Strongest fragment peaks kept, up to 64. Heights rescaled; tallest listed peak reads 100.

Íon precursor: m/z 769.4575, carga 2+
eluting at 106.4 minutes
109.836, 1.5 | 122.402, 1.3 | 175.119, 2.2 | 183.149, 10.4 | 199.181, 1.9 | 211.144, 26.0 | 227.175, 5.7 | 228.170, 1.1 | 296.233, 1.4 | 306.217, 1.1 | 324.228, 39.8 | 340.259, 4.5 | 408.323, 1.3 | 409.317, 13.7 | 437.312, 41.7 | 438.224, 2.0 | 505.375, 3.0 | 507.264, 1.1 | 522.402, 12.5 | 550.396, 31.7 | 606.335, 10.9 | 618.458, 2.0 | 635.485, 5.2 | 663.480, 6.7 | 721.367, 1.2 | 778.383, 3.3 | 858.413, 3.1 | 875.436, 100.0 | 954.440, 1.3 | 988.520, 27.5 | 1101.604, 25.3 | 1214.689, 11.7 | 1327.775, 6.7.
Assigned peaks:
175.12  y1
183.15  a2
199.18  int LL-CO
211.14  b2
227.18  int LL
296.23  a3
306.22  b3-H2O
324.23  b3
340.26  int LLL
409.32  a4
437.31  b4
438.22  y8^2
507.26  y4
522.40  a5
550.40  b5
606.34  y5
635.49  a6
663.48  b6
721.37  y6
778.38  y7
858.41  y8-NH3
875.44  y8
988.52  y9
1101.60  y10
1214.69  y11
1327.78  y12
First choice: LPLLLIPGDVFANR, probability 99%
Molecular formula: C73H120N18O18
Calculated mass: 1536.9028 Da
Precursor mass error: -1.5 ppm
Bond coverage: 10 of 13
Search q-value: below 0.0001
Precursor neutral mass: 1536.900 Da

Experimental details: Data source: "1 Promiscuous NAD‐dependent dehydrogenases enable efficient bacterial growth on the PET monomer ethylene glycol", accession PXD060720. Sample origin: Paracoccus denitrificans SD1. Experimental condition: material: cells. The proteins had been digested by trypsin. The fragmentation method was HCD, and the measurements were made on Orbitrap Exploris 480.